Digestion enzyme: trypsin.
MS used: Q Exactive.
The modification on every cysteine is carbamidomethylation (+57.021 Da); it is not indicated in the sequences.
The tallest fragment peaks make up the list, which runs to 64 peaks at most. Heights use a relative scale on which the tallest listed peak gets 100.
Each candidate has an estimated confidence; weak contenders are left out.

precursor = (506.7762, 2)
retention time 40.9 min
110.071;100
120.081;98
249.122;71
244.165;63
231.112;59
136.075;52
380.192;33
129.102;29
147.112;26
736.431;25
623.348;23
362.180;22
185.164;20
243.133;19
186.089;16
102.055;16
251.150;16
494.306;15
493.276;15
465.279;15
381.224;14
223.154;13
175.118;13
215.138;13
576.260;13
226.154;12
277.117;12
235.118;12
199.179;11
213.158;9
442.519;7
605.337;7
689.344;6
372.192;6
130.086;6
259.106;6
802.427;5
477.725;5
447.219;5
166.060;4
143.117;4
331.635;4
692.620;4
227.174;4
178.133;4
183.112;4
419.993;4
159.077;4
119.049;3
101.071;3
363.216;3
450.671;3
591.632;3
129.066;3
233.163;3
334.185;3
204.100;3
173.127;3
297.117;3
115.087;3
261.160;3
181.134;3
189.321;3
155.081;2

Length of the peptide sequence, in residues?
Its length is 8 residues.

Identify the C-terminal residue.
K, that is, lysine.

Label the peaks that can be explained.
147.112 y1 +K; 244.165 y2 +P; 381.224 y3 +H; 494.306 y4 +L; 623.348 y5 +E; 736.431 y6 +L; 277.117 b2 +EF; 129.102 y1-H2O; 130.086 y1-NH3; 226.154 y2-H2O; 605.337 y5-H2O; 259.106 b2-H2O; 372.192 b3-H2O; 102.055 a1; 249.122 a2; 215.138 internal-LE-CO; 223.154 internal-LH-CO; 233.163 internal-FL-CO; 235.118 internal-HP; 243.133 internal-LE; 251.150 internal-LH; 261.160 internal-FL; 362.180 internal-ELH-H2O; 380.192 internal-ELH; 493.276 internal-LELH; 110.071 imm. H; 120.081 imm. F

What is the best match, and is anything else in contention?
- EFLELHPK, 0.99

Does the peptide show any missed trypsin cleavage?
Zero.